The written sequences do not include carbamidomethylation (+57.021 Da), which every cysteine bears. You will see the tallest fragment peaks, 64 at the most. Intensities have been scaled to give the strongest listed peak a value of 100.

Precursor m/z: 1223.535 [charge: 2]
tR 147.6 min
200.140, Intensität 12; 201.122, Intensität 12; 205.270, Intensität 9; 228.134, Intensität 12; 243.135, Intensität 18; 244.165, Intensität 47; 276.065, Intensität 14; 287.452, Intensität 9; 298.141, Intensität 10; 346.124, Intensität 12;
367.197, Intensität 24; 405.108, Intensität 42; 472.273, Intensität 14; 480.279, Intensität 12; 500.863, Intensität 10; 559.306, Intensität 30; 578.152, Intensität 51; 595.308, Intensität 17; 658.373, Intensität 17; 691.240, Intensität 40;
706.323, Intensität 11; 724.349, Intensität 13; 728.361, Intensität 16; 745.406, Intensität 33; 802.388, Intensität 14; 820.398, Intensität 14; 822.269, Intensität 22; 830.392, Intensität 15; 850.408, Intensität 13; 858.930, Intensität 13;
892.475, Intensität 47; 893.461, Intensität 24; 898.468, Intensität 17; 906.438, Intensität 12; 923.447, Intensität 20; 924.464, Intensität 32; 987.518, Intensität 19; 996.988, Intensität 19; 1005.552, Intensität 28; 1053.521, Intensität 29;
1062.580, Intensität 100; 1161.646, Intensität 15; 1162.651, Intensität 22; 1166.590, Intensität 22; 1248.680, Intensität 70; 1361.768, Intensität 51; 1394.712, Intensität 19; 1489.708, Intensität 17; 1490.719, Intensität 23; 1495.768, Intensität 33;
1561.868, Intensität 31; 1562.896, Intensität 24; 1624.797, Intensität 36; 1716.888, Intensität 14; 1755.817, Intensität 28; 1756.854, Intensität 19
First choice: (+42.01)-MECDLMETDILESLEDLGYK
Match confidence: 99%
Not ruled out: none
Modified residues: acetylation on the N-terminus | Molecular formula: C103H164N22O40S3 | Calculated mass: 2445.0637 Da | Intensity explained: 33% | Bonds covered: 12 of 19
Fragment annotation: [(346.124, "int(ETD)"), (367.197, "y3"), (405.108, "int(ECD)"), (480.279, "y4"), (578.152, "b4"), (595.308, "y5"), (691.240, "b5"), (724.349, "y6"), (820.398, "y7-NH3"), (822.269, "b6"), (924.464, "y8"), (1053.521, "y9"), (1166.590, "y10"), (1394.712, "y12"), (1495.768, "y13"), (1624.797, "y14"), (1755.817, "y15")]

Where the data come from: In terms of species, the sample is from Cricetulus griseus. Sample conditions: strain: CHO-K1 (monoclonal antibody producing); material: cells; medium: SFM-II; treatment: temperature shift to 31 °C. The protease used was trypsin. Instrument used: Orbitrap Eclipse. Fragmentation used: HCD.